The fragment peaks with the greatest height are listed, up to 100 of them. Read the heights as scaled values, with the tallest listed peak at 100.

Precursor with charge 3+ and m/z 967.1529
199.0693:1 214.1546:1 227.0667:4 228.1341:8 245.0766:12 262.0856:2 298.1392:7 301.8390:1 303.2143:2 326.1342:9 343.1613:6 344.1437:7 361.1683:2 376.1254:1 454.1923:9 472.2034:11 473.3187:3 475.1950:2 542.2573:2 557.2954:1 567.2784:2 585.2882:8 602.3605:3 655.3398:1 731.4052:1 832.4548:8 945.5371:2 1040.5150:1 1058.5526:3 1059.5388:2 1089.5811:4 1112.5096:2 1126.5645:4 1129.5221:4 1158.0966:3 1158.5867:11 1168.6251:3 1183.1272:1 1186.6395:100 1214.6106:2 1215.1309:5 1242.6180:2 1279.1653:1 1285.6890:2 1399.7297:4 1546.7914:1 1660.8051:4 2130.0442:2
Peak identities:
303.2143  y2 +RK
473.3187  y4 +GI
602.3605  y5 +E
731.4052  y6 +E
832.4548  y7 +T
945.5371  y8 +I
1089.5811  y10 +GS
1186.6395  y11 +P
1285.6890  y12 +V
1399.7297  y13 +N
1546.7914  y14 +M(ox)
1660.8051  y15 +N
2130.0442  y19
1158.0966  y21^2 +GQ
1214.6106  y22^2 +I
245.0766  b2 +ED
344.1437  b3 +V
472.2034  b4 +Q
585.2882  b5 +I
1168.6251  y11-18
227.0667  b2-18
326.1342  b3-18
454.1923  b4-18
567.2784  b5-18
557.2954  a5
228.1341  int. VQ
262.0856  int. NM(ox)
343.1613  int. DVQ
376.1254  int. NM(ox)N
475.1950  int. NM(ox)NV
Candidate: EDVQIGQQDLLNM(ox)NVPGSITEEGIRK (99%)
Formula: C121H203N35O45S
Calculated mass: 2898.4393 Da
Precursor mass error: -0.8 ppm
Intensity explained: 81%
Cleavages seen: 17 of 25
Organism: Sordaria macrospora

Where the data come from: The sample under study is from Sordaria macrospora. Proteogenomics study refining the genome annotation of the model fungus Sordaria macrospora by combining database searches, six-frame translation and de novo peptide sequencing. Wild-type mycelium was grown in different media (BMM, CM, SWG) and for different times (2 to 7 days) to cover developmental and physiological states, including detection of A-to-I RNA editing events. The sample: strain: R19027 (wild type); genotype: wild type; genome: PRJNA391581; material: mycelium; time: 7 days; medium: BMM liquid medium; method: trypsin digestion, pH 8. Enzyme: trypsin.